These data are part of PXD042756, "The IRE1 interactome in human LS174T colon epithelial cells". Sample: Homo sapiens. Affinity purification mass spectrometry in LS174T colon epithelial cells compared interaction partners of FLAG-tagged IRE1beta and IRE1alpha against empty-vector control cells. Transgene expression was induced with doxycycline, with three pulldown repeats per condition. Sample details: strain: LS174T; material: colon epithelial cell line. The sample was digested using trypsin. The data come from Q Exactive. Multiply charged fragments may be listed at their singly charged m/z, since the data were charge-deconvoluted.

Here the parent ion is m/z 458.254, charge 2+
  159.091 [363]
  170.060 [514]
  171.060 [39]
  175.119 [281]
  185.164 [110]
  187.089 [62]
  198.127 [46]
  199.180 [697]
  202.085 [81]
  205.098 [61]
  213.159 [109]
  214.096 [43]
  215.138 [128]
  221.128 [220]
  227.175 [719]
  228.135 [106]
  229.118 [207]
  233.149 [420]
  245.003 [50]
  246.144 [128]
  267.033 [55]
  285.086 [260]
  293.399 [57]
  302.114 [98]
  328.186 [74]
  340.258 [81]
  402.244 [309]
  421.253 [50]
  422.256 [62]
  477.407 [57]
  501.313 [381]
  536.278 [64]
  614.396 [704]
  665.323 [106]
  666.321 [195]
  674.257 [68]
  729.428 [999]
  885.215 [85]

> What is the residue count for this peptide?
7 residues.

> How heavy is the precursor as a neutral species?
914.493 Da, obtained as 2 × (m/z − 1.00728).

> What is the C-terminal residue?
The residue is arginine (R).

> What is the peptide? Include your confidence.
WDIVVQR - almost certain, 99%

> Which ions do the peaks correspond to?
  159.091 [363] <imm. W>
  170.060 [514] <n/a>
  171.060 [39] <n/a>
  175.119 [281] <y1>
  185.164 [110] <n/a>
  187.089 [62] <n/a>
  198.127 [46] <n/a>
  199.180 [697] <n/a>
  202.085 [81] <n/a>
  205.098 [61] <n/a>
  213.159 [109] <n/a>
  214.096 [43] <n/a>
  215.138 [128] <n/a>
  221.128 [220] <n/a>
  227.175 [719] <n/a>
  228.135 [106] <n/a>
  229.118 [207] <n/a>
  233.149 [420] <n/a>
  245.003 [50] <n/a>
  246.144 [128] <n/a>
  267.033 [55] <n/a>
  285.086 [260] <n/a>
  293.399 [57] <n/a>
  302.114 [98] <b2>
  328.186 [74] <int. DIV>
  340.258 [81] <n/a>
  402.244 [309] <y3>
  421.253 [50] <n/a>
  422.256 [62] <n/a>
  477.407 [57] <n/a>
  501.313 [381] <y4>
  536.278 [64] <n/a>
  614.396 [704] <y5>
  665.323 [106] <n/a>
  666.321 [195] <n/a>
  674.257 [68] <n/a>
  729.428 [999] <y6>
  885.215 [85] <n/a>

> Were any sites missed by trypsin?
Zero.